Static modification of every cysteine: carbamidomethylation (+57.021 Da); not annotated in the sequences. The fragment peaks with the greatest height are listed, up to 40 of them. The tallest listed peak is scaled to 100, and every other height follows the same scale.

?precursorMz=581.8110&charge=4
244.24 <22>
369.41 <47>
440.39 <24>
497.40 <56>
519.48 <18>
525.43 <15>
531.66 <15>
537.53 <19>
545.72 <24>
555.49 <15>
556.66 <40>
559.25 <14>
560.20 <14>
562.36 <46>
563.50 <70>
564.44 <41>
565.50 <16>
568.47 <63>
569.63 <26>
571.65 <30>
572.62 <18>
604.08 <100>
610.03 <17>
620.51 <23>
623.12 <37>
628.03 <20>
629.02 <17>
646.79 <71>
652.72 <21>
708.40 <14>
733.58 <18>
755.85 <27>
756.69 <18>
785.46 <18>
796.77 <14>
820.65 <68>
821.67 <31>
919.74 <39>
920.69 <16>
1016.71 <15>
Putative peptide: LAAAISEVVSQTPASTTQAGAPPR via the M+1 peak
Assignment confidence: 45%
Other contenders: LAAAISEVVSQ[Deamidated]TPASTTQAGAPPR, probability 15%; LAAAISEVVSQTPASTTQ[Deamidated]AGAPPR, probability 10%
Precursor neutral mass: 2323.215 Da (M+1 peak)
Interpreted peaks under the best match: 568.47 [y6], 497.40 [y5], 369.41 [y3], 569.63 [y6 isotope], 440.39 [y4 or b5], 628.03 [y13(2+)]

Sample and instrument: Species of origin: Homo sapiens. Recorded for this sample: material: carotid atherosclerotic plaque tissue; clinical group: carotid atherosclerosis; method: SDS-PAGE in-gel tryptic digest, label-free LC-MS/MS; fraction: gel band 4. The digest was prepared with trypsin. The fragmentation method was CID. Fragments were measured at unit resolution, so match them within 0.5 m/z.